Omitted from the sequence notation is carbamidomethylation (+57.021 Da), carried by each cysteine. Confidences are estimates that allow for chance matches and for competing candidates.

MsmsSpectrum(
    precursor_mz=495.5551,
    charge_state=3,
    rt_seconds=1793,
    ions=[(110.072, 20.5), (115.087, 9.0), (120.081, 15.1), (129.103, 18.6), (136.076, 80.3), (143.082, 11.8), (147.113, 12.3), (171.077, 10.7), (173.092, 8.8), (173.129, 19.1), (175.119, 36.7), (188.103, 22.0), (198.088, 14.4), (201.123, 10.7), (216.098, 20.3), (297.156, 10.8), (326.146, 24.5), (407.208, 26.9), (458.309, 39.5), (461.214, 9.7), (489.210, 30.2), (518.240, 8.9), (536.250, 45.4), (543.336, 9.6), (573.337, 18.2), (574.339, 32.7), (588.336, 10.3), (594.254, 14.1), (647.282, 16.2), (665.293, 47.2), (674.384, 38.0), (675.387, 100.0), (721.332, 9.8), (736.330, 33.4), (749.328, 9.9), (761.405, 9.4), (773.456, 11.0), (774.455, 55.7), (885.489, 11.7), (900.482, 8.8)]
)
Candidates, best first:
1. TSHYPYAEETMR	firm
Formula: C64H93N17O22S | Order not shown by the fragments: T1-H3, P5-Y6, T10-M11
Ion assignments: 110.072 (immonium H), 136.076 (immonium Y), 171.077 (b2-H2O), 175.119 (y1), 326.146 (b3), 407.208 (y3), 461.214 (a4), 489.210 (b4), 518.240 (y4-H2O), 536.250 (y4), 647.282 (y5-H2O), 665.293 (y5), 721.332 (a6), 736.330 (y6), 749.328 (b6)

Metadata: Recorded for this sample: organism: Treponema phagedenis; material: cell pellet. Proteins were digested with trypsin. The instrument in this experiment was Q Exactive.